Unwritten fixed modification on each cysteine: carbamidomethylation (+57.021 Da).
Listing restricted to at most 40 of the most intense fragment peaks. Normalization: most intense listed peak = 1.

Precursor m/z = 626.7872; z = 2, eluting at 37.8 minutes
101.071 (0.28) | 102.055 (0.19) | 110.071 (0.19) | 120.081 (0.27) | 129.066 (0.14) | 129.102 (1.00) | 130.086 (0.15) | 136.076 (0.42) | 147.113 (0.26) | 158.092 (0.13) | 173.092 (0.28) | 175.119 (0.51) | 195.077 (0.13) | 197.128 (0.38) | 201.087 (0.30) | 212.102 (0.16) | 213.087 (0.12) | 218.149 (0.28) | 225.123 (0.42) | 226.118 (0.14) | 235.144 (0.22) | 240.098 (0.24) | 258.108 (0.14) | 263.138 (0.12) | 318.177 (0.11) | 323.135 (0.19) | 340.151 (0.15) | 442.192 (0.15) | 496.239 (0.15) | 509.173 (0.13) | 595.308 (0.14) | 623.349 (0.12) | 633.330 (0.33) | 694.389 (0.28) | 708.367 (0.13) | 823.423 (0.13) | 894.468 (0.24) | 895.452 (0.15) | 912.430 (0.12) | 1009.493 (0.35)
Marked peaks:
147.113	y1 +K
218.149	y2 +A
496.239	y4 +YD
595.308	y5 +V
912.430	y8 +TSE
213.087	b2 +[Gln->pyro-Glu]-QT
442.192	b4 +QT
129.102	y1-H2O
130.086	y1-NH3
195.077	b2-H2O
323.135	b3-H2O
101.071	immonium Q
102.055	immonium E
136.076	immonium Y
Ranking:
- [Gln->pyro-Glu]-QTQTSEVYDAK	0.99
Modifications: cyclisation to pyroglutamate on the N-terminus
Theoretical neutral mass: 1251.5619 Da
Precursor mass error: -1.6 ppm
Matched intensity: 38%
Species: Mus musculus
Order not shown by the fragments: Q1-T2, S5-E6, Y8-D9

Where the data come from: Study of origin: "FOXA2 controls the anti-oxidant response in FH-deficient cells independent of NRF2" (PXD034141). The origin of the sample is Mus musculus. Cells dual crosslinked (DSG, formaldehyde), anti-FOXA2 or IgG immunoprecipitation, on-bead trypsin digestion, C18 cleanup; Dionex UltiMate 3000 UHPLC with Q Exactive HF, DDA top 10, HCD 28%, MS1 400-1600 m/z. Conditions of this sample: strain: Fh1-/- clone 1 cell line; material: cells; genotype: Fh1 knockout; time: 48 hours culture; extract: RIME immunoprecipitation, on-bead tryptic digest. The peptides come from proteins digested with trypsin. Acquired on Q Exactive HF with HCD.